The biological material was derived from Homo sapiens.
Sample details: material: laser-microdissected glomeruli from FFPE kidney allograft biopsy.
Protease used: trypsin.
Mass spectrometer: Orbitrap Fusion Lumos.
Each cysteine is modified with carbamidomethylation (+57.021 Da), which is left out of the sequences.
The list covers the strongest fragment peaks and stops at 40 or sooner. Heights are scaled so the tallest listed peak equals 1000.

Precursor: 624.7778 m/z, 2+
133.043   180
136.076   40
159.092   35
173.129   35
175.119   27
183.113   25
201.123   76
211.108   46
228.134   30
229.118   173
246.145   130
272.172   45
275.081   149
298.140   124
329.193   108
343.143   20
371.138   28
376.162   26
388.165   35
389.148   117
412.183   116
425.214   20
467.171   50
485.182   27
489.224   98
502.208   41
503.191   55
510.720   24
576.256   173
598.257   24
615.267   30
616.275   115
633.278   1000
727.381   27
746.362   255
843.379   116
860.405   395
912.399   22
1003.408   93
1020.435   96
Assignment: S[+27.9949]LCNLGSCGPR (60%) / [+27.9949]-SLCNLGSCGPR (25%)
From protein: Keratin, type II cuticular Hb5 (KRT85, P78386)
Location: 55-65
Species: Homo sapiens
Labelled peaks for the first candidate:
133.043   180 "imm(C(cam))"
136.076   40 "?"
159.092   35 "?"
173.129   35 "?"
175.119   27 "y1"
183.113   25 "?"
201.123   76 "a2"
211.108   46 "b2-H2O"
228.134   30 "internal NL"
229.118   173 "b2"
246.145   130 "?"
272.172   45 "y2"
275.081   149 "internal CN"
298.140   124 "?"
329.193   108 "y3"
343.143   20 "?"
371.138   28 "b3-H2O"
376.162   26 "?"
388.165   35 "internal LCN"
389.148   117 "b3"
412.183   116 "?"
425.214   20 "?"
467.171   50 "?"
485.182   27 "b4-H2O"
489.224   98 "y4"
502.208   41 "y9-NH3^2"
503.191   55 "b4"
510.720   24 "y9^2"
576.256   173 "y5"
598.257   24 "?"
615.267   30 "y6-H2O"
616.275   115 "b5"
633.278   1000 "y6"
727.381   27 "?"
746.362   255 "y7"
843.379   116 "y8-NH3"
860.405   395 "y8"
912.399   22 "?"
1003.408   93 "y9-NH3"
1020.435   96 "y9"